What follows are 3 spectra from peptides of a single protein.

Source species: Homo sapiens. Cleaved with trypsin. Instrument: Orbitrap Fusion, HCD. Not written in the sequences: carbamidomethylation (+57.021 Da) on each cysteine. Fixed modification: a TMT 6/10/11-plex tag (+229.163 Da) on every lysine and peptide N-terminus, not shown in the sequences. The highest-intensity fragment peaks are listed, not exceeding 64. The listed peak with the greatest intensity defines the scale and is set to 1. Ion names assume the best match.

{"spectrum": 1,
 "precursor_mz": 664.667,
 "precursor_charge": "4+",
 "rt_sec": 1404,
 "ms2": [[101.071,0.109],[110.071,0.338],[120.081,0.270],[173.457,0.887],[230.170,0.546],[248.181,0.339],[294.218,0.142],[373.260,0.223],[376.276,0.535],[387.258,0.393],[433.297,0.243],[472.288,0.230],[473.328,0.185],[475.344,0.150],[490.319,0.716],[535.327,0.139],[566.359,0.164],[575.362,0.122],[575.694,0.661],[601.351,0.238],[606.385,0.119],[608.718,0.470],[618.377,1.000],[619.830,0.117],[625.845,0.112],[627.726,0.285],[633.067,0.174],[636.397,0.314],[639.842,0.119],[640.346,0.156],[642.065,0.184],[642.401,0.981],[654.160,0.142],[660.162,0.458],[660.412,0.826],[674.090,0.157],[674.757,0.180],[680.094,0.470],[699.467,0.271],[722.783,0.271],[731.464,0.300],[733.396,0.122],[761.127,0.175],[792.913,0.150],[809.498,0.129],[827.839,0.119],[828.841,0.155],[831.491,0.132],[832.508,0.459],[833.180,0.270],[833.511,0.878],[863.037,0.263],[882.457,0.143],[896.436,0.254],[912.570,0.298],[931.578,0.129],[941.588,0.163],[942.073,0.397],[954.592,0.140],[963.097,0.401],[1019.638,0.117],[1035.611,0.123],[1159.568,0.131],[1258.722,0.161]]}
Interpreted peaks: {"y1": 376.276, "y2": 490.319, "y3": 618.377, "y4": 731.464, "y5": 832.508, "y6": 931.578, "y9": 1258.722, "y13++": 942.073, "b1++": 294.218, "b2++": 387.258, "b6++": 699.467, "b9++": 863.037, "b9+++": 575.694, "b10++": 912.570, "b10+++": 608.718, "b11++": 963.097, "b11+++": 642.401, "b12++": 1019.638, "b12+++": 680.094, "b13+++": 722.783, "y3-NH3": 601.351, "p-H2O++++": 660.162, "p-NH3++++": 660.412, "immonium Q": 101.071, "tag ion": 230.170}
Ranked matches: {"KWPGIKPTEVTIQNK": 0.99}

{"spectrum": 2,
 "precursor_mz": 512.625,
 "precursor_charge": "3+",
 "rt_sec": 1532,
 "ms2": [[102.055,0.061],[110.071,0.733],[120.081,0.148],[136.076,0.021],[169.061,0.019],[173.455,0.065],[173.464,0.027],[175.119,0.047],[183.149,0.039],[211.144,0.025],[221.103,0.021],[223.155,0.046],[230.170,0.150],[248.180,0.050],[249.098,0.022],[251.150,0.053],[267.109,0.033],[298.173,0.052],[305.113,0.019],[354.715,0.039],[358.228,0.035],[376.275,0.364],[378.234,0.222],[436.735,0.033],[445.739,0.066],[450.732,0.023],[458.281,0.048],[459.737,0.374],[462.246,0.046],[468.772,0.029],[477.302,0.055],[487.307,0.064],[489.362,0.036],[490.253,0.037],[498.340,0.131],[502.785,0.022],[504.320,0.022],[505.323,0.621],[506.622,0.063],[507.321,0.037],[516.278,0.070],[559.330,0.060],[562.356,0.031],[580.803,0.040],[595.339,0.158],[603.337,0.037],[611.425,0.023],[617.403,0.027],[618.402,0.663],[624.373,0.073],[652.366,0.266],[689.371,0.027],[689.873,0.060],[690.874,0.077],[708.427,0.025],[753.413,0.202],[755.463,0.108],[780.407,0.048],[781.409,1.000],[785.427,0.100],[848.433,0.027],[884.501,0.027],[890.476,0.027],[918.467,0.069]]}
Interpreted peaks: {"y1": 376.275, "y2": 505.323, "y3": 618.402, "y4": 755.463, "y4++": 378.234, "y5": 884.501, "b2": 358.228, "b4": 652.366, "b5": 781.409, "b6": 918.467, "b6++": 459.737, "b7++": 516.278, "b8++": 580.803, "y2-H2O": 487.307, "b6-H2O++": 450.732, "a3": 477.302, "a4": 624.373, "a5": 753.413, "a6": 890.476, "p-H2O+++": 506.622, "HL-CO internal": 223.155, "EH-H2O internal": 249.098, "HL internal": 251.150, "EH internal": 267.109, "immonium E": 102.055, "immonium H": 110.071, "immonium F": 120.081, "tag ion": 230.170}
Ranked matches: {"AGFFEHLEK": 0.99}

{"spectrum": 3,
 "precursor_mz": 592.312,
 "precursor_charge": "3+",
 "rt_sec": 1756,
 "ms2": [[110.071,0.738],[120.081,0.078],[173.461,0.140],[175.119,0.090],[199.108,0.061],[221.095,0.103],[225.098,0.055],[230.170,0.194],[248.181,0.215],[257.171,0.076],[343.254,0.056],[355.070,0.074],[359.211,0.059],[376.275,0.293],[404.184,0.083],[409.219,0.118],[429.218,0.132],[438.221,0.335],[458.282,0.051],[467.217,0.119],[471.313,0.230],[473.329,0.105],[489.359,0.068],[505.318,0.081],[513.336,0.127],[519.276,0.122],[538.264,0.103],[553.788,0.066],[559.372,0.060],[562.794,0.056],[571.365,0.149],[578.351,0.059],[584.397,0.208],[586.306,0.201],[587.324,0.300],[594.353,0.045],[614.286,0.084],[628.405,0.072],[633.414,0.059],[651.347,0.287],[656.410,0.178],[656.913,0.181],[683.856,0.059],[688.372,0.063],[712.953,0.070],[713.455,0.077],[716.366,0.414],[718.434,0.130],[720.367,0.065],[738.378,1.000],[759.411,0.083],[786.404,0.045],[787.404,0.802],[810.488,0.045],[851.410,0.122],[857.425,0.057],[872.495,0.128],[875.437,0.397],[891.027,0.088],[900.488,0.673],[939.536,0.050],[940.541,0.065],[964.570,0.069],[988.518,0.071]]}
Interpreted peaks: {"y1": 175.119, "y3": 409.219, "y4": 538.264, "y5": 651.347, "y6": 738.378, "y7": 875.437, "y7++": 438.221, "y8": 988.518, "b1": 359.211, "b3": 587.324, "b4": 716.366, "b5": 787.404, "b6": 900.488, "b7++": 519.276, "b8++": 562.794, "b10++": 683.856, "y6-H2O": 720.367, "y7-H2O": 857.425, "y7-H2O++": 429.218, "b8-H2O++": 553.788, "a4": 688.372, "a5": 759.411, "a6": 872.495, "p-H2O+++": 586.306, "HS internal": 225.098, "immonium H": 110.071, "immonium F": 120.081, "tag ion": 230.170}
Ranked matches: {"ELDEALHSLEFSR": 0.99}

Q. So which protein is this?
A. Coiled-coil domain-containing protein 180 (CCDC180, Q9P1Z9).